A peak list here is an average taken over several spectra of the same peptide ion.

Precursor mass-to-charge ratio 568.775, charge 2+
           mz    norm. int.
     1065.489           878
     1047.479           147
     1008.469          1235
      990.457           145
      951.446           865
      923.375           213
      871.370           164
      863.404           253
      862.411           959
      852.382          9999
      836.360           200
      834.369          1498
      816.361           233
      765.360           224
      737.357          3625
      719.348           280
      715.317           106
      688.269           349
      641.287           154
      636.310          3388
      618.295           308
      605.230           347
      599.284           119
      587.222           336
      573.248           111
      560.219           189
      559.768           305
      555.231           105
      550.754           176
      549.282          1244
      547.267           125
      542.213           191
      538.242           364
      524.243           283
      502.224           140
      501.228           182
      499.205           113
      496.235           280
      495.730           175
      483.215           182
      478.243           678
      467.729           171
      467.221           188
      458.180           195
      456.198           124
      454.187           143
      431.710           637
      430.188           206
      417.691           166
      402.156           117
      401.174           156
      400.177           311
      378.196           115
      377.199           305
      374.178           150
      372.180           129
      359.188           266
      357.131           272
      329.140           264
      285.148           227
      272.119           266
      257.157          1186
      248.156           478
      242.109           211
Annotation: y2 +TK (248.156) | y3 +E (377.199) | y4 +T (478.243) | y5 +A (549.282) | y6 +S (636.310) | y7 +T (737.357) | y8 +D (852.382) | y9 +V (951.446) | y10 +G (1008.469) | y11 +G (1065.489) | b4 (285.148) | b5 +D (400.177) | b6 +T (501.228) | y3-H2O (359.188) | y6-H2O (618.295) | y7-H2O (719.348) | y8-H2O (834.369) | y8-H2O^2 (417.691) | y9-H2O^2 (467.221) | y10-H2O^2 (495.730) | y11-H2O (1047.479) | y11-H2O^2 (524.243) | b6-H2O (483.215) | b8-H2O (641.287) | b10-H2O (871.370) | a4 (257.157) | a5 (372.180) | p-H2O^2 (559.768) | internal GVD (272.119) | internal GGVD (329.140) | y3 M+1 (378.196) | b5 M+1 (401.174) | y9-H2O^2 M+1 (467.729)
Putative peptide: AGGVDTSATETK
Certainty: firm
Mods: none

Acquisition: This sample is of Zea mays origin. Fragmentation: CID.